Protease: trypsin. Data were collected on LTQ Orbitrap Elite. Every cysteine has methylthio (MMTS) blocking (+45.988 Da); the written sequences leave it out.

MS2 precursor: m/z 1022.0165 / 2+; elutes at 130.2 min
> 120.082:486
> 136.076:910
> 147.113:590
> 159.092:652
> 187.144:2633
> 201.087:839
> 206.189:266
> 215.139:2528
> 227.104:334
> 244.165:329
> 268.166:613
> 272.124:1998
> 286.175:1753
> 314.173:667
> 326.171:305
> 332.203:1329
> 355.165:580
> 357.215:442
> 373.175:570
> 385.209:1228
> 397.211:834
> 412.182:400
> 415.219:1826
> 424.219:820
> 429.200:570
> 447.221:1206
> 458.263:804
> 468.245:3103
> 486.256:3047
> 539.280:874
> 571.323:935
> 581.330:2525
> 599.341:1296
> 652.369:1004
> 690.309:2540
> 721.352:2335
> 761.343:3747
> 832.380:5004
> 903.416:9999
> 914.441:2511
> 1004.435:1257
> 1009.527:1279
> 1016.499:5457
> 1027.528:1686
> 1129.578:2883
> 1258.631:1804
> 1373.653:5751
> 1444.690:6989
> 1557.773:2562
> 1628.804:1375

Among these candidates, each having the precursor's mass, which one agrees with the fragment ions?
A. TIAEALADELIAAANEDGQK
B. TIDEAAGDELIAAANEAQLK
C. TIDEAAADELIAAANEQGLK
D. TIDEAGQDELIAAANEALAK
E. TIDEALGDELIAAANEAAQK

A, that is, TIAEALADELIAAANEDGQK.

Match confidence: 0.99
Peak annotations:
- y1+, 147.113
- y4+, 447.221
- y6+, 690.309
- y7+, 761.343
- y8+, 832.380
- y9+, 903.416
- y10+, 1016.499
- y11+, 1129.578
- y12+, 1258.631
- y13+, 1373.653
- y14+, 1444.690
- y15+, 1557.773
- y16+, 1628.804
- b2+, 215.139
- b3+, 286.175
- b4+, 415.219
- b5+, 486.256
- b6+, 599.341
- b9+, 914.441
- b10+, 1027.528
- b3-H2O+, 268.166
- b4-H2O+, 397.211
- b5-H2O+, 468.245
- b6-H2O+, 581.330
- b7-H2O+, 652.369
- b10-H2O+, 1009.527
- a2+, 187.144
- a5+, 458.263
- int. AE, 201.087
- int. AEA, 272.124
- int. IAE, 314.173
- int. IAEA, 385.209
- int. LADE, 429.200